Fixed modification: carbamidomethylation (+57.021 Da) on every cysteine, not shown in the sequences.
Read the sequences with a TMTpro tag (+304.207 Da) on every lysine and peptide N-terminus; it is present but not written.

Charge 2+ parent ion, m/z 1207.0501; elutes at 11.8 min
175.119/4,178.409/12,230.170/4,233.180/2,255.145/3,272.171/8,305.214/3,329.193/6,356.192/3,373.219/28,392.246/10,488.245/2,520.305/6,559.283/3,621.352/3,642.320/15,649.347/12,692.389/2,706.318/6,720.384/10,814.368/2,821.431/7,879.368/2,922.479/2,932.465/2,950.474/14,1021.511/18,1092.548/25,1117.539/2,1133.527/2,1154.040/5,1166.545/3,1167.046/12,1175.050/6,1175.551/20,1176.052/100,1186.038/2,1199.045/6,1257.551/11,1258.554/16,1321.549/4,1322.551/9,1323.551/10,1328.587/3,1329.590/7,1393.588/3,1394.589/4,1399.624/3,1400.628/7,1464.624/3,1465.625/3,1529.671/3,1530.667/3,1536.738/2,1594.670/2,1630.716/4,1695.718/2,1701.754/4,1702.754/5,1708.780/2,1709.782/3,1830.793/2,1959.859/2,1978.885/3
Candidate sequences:
1. SQEATEAAPSCVGDM[Oxidation]ADTPR - 0.99
Matched intensity: 47%; Bond coverage: 14 of 19; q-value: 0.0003; Protein: Septin-9 (SEPTIN9, Q9UHD8); Residues: 238-257; Species: Homo sapiens
Peaks accounted for:
175.119/4 [y1],178.409/12 [none],230.170/4 [none],233.180/2 [none],255.145/3 [y2-NH3],272.171/8 [y2],305.214/3 [cleaved tag],329.193/6 [none],356.192/3 [y3-NH3],373.219/28 [y3],392.246/10 [b1],488.245/2 [y4],520.305/6 [b2],559.283/3 [y5],621.352/3 [a3],642.320/15 [y6-CH4SO],649.347/12 [b3],692.389/2 [a4],706.318/6 [y6],720.384/10 [b4],814.368/2 [y8-CH4SO],821.431/7 [b5],879.368/2 [none],922.479/2 [a6],932.465/2 [b6-H2O],950.474/14 [b6],1021.511/18 [b7],1092.548/25 [b8],1117.539/2 [none],1133.527/2 [none],1154.040/5 [none],1166.545/3 [none],1167.046/12 [none],1175.050/6 [precursor-CH4SO++],1175.551/20 [none],1176.052/100 [none],1186.038/2 [none],1199.045/6 [none],1257.551/11 [y12-CH4SO],1258.554/16 [y12-CH4SO 13C],1321.549/4 [y12],1322.551/9 [none],1323.551/10 [none],1328.587/3 [y13-CH4SO],1329.590/7 [none],1393.588/3 [none],1394.589/4 [none],1399.624/3 [y14-CH4SO],1400.628/7 [none],1464.624/3 [none],1465.625/3 [none],1529.671/3 [none],1530.667/3 [none],1536.738/2 [none],1594.670/2 [none],1630.716/4 [none],1695.718/2 [none],1701.754/4 [none],1702.754/5 [none],1708.780/2 [none],1709.782/3 [none],1830.793/2 [none],1959.859/2 [none],1978.885/3 [none]

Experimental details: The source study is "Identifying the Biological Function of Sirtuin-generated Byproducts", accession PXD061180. Taxonomy: Homo sapiens. Sample conditions: strain: HCT116; material: cell lysate; extract: soluble fraction after 48-58 °C heat gradient; multiplexed treatments: water control, O-acetyl-ADP-ribose, ADP-ribose, nicotinamide, NAD, AMP (1 mM each). Digested with trypsin. Instrument: Orbitrap Fusion Lumos, HCD.